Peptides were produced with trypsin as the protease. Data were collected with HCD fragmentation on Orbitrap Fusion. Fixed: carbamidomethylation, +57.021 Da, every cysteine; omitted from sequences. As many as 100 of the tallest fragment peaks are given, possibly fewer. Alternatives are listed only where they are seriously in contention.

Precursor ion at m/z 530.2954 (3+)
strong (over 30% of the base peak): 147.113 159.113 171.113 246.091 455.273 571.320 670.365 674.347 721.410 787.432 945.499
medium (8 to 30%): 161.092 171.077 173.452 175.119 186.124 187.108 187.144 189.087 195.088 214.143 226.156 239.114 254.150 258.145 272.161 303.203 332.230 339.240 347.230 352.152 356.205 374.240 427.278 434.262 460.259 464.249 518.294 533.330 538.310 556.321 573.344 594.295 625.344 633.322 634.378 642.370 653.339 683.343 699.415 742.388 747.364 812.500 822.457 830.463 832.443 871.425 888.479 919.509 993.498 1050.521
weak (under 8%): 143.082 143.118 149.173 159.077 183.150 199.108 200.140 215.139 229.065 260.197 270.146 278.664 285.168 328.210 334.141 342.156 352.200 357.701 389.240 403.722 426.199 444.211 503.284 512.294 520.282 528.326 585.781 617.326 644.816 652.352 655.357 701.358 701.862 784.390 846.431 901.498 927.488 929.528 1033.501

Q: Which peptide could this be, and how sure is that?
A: RQAVTNPTSTVSSIK
Confidence in the match: firm

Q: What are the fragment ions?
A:
y1: 147.113
y2: 260.197
y3: 347.230
y4: 434.262
y5: 533.330
y6: 634.378
y7: 721.410
y8: 822.457
y9: 919.509
y9++: 460.259
b2: 285.168
b3: 356.205
b4: 455.273
b5: 556.321
b5++: 278.664
b6: 670.365
y7-H2O++: 352.200
y9-H2O: 901.498
b5-H2O: 538.310
b6-H2O: 652.352
b6-NH3: 653.339
a3: 328.210
a4: 427.278
a5: 528.326
a6: 642.370
Further peaks fit a co-eluting peptide: IGTLGNEAGVK, charge 2, m/z 529.80; its peaks: b2 171.113, b3 272.161, y3 303.203, y4 374.240, y5 503.284, y6 617.326, y7 674.347, y8 787.432, y9 888.479, y10 945.499